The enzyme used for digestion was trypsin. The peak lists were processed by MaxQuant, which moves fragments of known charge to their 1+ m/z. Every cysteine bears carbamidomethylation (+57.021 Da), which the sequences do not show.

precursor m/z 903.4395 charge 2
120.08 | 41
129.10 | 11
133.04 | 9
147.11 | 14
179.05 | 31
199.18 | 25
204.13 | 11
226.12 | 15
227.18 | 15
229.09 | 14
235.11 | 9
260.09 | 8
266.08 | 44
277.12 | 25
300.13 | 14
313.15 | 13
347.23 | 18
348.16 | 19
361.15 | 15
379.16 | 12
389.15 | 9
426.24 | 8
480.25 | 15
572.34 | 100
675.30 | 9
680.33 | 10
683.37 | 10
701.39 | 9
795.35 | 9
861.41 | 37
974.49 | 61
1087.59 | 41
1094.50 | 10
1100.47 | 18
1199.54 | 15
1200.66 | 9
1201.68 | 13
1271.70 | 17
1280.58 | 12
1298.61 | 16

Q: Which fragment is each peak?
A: 147.11 y1, 204.13 y2, 480.25 y4, 680.33 y6, 795.35 y7, 1094.50 y10, 1280.58 y11, 227.18 b2, 129.10 y1-H2O, 199.18 a2, 300.13 internal NNA, 348.16 internal AEF, 120.08 imm F

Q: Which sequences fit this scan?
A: LINNAWDALDAEFEGK, 99%

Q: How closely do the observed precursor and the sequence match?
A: Calculated m/z: 903.4389; error: +0.7 ppm.

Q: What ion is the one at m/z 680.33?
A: The peak at m/z 680.33 belongs to y6, i.e. the last 6 residues (AEFEGK), charge 1+.

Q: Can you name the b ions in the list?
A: b2.

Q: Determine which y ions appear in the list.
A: y1, y2, y4, y6, y7, y10 and y11.